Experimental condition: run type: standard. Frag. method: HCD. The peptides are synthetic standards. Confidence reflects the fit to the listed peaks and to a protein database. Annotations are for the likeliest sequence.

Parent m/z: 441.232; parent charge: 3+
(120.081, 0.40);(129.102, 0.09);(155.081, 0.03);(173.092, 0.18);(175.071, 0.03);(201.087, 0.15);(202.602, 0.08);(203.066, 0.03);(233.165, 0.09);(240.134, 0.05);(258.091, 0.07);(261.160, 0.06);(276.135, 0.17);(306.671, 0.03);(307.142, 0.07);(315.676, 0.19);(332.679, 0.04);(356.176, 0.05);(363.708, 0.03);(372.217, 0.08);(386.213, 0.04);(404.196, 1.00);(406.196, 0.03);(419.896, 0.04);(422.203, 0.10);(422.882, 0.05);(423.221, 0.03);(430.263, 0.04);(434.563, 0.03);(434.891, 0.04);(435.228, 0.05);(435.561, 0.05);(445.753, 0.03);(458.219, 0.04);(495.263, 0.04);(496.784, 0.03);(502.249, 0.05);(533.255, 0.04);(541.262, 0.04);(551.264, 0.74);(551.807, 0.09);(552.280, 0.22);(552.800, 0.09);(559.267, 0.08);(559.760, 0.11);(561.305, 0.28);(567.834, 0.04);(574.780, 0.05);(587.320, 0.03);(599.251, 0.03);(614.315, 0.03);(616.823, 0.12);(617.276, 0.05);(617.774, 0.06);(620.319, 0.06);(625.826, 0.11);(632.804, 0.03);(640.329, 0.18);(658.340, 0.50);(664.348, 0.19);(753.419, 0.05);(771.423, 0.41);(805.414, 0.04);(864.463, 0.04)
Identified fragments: 307.142 -> y2 +C(cam)K, 404.196 -> y3 +P, 202.602 -> y3++, 551.264 -> y4 +F, 276.135 -> y4++, 664.348 -> y5 +I, 332.679 -> y5++, 864.463 -> y7 +TV, 496.784 -> y8++ +K, 561.305 -> y9++ +E, 625.826 -> y10++ +E, 201.087 -> b2 +AE, 458.219 -> b4 +EK, 559.267 -> b5 +T, 658.340 -> b6 +V, 771.423 -> b7 +I, 386.213 -> b7++, 129.102 -> y1-H2O, 533.255 -> y4-H2O, 616.823 -> y10-H2O++, 541.262 -> b5-H2O, 640.329 -> b6-H2O, 753.419 -> b7-H2O, 173.092 -> a2, 435.228 -> precursor-H2O+++, 233.165 -> internal-IF-CO, 258.091 -> internal-PC(cam), 261.160 -> internal-IF, 120.081 -> imm F, 435.561 -> precursor-H2O+++ 13C
Interpretation: AEEKTVIFPC(cam)K
Assignment confidence: 0.99
Modified residues: carbamidomethylation on C10
Elemental formula: C59H96N14O18S
Intensity explained: 74%
Residues whose order the peaks leave open: C10-K11